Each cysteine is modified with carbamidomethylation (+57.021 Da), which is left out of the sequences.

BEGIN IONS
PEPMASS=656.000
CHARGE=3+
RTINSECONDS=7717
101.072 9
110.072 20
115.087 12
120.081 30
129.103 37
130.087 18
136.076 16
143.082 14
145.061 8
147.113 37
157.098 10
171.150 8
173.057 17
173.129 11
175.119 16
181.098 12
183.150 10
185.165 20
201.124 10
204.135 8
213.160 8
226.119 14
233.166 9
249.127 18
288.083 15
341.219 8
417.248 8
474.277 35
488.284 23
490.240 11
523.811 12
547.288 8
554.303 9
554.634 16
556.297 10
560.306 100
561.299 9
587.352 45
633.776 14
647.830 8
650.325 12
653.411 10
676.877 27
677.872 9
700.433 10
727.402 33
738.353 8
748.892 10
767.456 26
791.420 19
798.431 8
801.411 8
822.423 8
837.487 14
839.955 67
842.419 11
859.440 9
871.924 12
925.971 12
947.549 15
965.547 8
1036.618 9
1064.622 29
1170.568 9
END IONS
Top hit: N(+0.98)GDPQTPRFDHLVAIER
Estimated probability: 99%
Close rivals: none
Modifications: deamidation on N1
Molecular formula: C85H132N26O28
Matched intensity: 46%
Bonds covered: 12 of 16
Protein: D-glutamate cyclase, mitochondrial (DGLUCY, Q7Z3D6)
Position in protein: 420-436
Ions assigned: y1 +R at 175.119 | y3 +IE at 417.248 | y4 +A at 488.284 | y5 +V at 587.352 | y6 +L at 700.433 | y7 +H at 837.487 | y11²⁺ at 676.877 | y12²⁺ +T at 727.402 | y13²⁺ +Q at 791.420 | y14²⁺ +P at 839.955 | y14³⁺ at 560.306 | y16²⁺ +GD at 925.971 | b2 +N(+0.98)G at 173.057 | b3 +D at 288.083 | b11²⁺ at 633.776 | a2 at 145.061 | precursor-NH3³⁺ at 650.325 | imm Q at 101.072 | imm H at 110.072 | imm F at 120.081

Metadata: Organism of origin: Homo sapiens. The sample: method: Q Exactive, LC-MS/MS. Peptides were generated by digestion with trypsin. Peptide fragmentation: HCD.